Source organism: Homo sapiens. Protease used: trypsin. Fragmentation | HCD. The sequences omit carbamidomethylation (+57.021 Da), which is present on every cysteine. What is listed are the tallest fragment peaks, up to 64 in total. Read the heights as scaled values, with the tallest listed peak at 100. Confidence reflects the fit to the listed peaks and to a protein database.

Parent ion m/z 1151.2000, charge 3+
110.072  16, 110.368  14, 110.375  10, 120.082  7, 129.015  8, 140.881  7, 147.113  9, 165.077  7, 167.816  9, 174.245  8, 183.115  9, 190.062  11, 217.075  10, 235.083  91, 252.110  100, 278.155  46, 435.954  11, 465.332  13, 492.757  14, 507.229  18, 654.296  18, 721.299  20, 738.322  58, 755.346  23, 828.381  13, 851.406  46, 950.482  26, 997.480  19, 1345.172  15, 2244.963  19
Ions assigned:
- y1, 147.113
- y2, 278.155
- y4, 507.229
- y5, 654.296
- y6, 755.346
- y8, 997.480
- b2, 252.110
- b8, 738.322
- b9, 851.406
- b10, 950.482
- b2-NH3, 235.083
- b8-NH3, 721.299
- imm. H, 110.072
- imm. F, 120.082
Ranked matches:
1) NHSEGGGVIVNN[Deamidated]TESILMSYDHVELTFNDMK - 0.50
2) NHSEGGGVIVN[Deamidated]NTESILMSYDHVELTFNDMK - 0.35
Localization is not certain.
Protein: WW domain-binding protein 2 (WBP2, Q969T9); Position in protein: 6-36